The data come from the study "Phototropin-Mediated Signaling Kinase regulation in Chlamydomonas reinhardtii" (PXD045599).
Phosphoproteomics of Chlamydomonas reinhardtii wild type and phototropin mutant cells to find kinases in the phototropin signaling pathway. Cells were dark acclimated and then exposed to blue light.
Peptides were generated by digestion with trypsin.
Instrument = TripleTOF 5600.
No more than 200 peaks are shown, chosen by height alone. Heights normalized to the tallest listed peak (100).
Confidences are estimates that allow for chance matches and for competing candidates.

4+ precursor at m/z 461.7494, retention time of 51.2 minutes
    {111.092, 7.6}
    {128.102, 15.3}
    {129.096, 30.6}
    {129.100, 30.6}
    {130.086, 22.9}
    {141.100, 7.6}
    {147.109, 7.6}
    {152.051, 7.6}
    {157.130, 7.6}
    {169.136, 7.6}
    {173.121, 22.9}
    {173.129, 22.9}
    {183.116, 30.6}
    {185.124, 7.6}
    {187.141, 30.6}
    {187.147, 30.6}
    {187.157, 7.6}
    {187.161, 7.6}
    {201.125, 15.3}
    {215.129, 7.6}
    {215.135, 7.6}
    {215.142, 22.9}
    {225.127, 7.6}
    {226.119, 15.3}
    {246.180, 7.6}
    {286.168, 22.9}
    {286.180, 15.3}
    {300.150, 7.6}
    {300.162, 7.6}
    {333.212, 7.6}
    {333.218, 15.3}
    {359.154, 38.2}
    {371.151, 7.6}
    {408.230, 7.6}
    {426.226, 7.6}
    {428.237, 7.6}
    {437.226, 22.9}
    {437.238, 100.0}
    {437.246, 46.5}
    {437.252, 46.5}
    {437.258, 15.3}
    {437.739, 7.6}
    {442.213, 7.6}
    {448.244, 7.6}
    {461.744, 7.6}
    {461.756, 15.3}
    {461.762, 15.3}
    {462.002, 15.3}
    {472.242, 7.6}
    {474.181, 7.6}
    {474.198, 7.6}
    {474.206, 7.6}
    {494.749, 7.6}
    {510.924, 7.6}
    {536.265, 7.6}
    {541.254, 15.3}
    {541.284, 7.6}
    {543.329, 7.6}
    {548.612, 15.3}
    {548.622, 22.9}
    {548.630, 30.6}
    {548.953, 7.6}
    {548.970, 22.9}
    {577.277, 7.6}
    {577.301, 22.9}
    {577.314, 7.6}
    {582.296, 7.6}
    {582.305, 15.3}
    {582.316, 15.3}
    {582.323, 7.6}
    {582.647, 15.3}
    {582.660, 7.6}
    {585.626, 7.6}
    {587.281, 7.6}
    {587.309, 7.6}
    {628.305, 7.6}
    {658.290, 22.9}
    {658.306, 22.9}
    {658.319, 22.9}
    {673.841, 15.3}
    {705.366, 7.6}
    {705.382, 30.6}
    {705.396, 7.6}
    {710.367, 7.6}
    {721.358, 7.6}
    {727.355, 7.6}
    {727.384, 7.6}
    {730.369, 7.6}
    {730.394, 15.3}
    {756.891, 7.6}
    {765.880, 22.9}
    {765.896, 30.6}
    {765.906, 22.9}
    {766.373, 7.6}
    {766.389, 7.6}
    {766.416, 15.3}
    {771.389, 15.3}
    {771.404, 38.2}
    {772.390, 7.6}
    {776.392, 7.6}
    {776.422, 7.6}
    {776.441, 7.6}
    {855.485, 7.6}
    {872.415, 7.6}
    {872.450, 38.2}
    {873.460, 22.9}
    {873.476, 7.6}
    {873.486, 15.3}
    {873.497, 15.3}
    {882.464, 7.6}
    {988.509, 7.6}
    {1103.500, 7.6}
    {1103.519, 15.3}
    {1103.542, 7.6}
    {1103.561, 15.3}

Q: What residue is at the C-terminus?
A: That is lysine (K).

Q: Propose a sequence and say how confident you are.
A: VTLALDKDDPAKEDSVK (99%)

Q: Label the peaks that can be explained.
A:
246.180 → y2
333.212 → y3
448.244 → y4
577.277 → y5
705.382 → y6
776.422 → y7
873.476 → y8
437.238 → y8²⁺
988.509 → y9
494.749 → y9²⁺
1103.519 → y10
730.369 → y13²⁺
765.880 → y14²⁺
510.924 → y14³⁺
548.622 → y15³⁺
582.305 → y16³⁺
201.125 → b2
130.086 → y1-NH3
428.237 → y8-H2O²⁺
721.358 → y13-H2O²⁺
756.891 → y14-H2O²⁺
183.116 → b2-H2O
173.129 → a2
461.744 → p⁴⁺
359.154 → internal-DKD
472.242 → internal-LDKD
474.181 → internal-DKDD
548.953 → y15³⁺ iso1